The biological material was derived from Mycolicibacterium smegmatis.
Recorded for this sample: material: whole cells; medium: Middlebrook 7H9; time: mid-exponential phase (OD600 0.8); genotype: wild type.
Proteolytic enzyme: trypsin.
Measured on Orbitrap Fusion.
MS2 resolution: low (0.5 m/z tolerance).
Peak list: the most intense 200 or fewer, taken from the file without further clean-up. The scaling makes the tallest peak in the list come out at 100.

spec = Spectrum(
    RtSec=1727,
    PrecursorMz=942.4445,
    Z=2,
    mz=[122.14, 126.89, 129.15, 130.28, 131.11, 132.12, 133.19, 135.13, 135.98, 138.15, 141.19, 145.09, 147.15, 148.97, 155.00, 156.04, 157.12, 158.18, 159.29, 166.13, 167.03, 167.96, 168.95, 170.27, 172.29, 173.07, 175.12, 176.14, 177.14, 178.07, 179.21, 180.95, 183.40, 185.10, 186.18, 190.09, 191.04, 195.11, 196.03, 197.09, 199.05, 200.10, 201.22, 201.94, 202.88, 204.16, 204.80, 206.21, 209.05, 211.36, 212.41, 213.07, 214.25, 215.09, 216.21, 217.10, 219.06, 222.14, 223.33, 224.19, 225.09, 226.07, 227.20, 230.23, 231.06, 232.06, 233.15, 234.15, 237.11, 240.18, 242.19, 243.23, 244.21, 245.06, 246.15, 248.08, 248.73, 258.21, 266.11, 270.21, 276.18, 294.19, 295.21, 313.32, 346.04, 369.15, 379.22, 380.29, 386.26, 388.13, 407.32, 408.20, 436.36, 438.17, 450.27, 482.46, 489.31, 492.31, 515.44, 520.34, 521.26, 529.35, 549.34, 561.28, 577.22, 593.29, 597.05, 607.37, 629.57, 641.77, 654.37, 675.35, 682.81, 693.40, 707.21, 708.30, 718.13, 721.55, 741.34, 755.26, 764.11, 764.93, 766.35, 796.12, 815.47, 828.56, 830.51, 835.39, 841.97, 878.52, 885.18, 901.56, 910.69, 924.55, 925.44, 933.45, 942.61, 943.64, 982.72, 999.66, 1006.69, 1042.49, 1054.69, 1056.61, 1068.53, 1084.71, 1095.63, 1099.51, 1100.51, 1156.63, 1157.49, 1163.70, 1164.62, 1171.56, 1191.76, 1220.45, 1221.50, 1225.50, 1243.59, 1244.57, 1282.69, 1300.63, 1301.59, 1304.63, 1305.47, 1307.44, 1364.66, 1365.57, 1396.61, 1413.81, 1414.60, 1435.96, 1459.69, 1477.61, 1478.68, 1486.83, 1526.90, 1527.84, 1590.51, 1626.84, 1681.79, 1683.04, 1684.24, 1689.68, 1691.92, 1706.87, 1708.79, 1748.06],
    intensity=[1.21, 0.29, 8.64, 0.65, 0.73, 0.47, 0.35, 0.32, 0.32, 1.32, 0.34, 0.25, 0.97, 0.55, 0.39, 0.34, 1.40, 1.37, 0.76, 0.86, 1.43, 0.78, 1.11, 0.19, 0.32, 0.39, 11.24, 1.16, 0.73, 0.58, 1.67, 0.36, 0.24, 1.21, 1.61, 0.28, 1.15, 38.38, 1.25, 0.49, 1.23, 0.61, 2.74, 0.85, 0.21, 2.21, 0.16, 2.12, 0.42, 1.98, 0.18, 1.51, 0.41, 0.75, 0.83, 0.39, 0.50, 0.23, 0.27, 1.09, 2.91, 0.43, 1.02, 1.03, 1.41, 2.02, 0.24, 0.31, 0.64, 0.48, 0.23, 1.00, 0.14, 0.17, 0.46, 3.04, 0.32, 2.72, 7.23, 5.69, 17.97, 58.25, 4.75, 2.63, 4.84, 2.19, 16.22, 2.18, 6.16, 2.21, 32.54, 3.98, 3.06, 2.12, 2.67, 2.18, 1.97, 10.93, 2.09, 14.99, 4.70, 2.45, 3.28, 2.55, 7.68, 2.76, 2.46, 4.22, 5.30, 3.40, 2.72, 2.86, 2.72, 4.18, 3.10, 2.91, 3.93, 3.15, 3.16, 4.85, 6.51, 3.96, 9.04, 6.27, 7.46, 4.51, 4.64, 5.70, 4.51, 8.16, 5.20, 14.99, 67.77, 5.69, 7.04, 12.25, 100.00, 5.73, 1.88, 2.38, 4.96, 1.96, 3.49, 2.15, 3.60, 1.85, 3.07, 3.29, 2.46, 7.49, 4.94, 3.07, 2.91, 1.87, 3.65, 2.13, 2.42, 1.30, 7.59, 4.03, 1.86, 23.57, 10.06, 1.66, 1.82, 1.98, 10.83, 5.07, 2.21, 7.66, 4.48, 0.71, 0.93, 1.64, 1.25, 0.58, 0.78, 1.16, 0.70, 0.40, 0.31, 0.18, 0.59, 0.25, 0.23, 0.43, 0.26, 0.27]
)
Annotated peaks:
b3: 294.19
b2: 195.11
b4: 407.32
b3-H2O: 276.18
a4: 379.22
b5: 520.34
parent-H2O(2+): 933.45
y1: 175.12
a5: 492.31
y12: 1364.66
b6: 577.22
a3: 266.11
b10: 925.44
y14(2+): 796.12
y12+i: 1365.57
b5+i: 521.26
y6: 830.51
b4+i: 408.20
b12: 1191.76
b11: 1054.69
a6: 549.34
b8: 721.55
y5-H2O: 675.35
y12(2+): 682.81
y11(2+): 654.37
y3: 450.27
y4-H2O: 561.28
y10: 1220.45
y13: 1477.61
a2: 167.03
y1-H2O: 157.12
y13+i: 1478.68
ID: HGVILGSGGFEHNEQM[Oxidation]R (99%)
PTMs: oxidation on M16; Formula: C79H122N26O26S; Theoretical neutral mass: 1882.8744 Da; Precursor error: +0.0 ppm; Backbone bonds with an ion: 12 of 16; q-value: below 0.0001; Source protein: 3-oxosteroid 1-dehydrogenase (ksdD, A0R4S9); Species: Mycolicibacterium smegmatis; Order not shown by the fragments: H1-G2, G9-F10, N13-E14, Q15-M16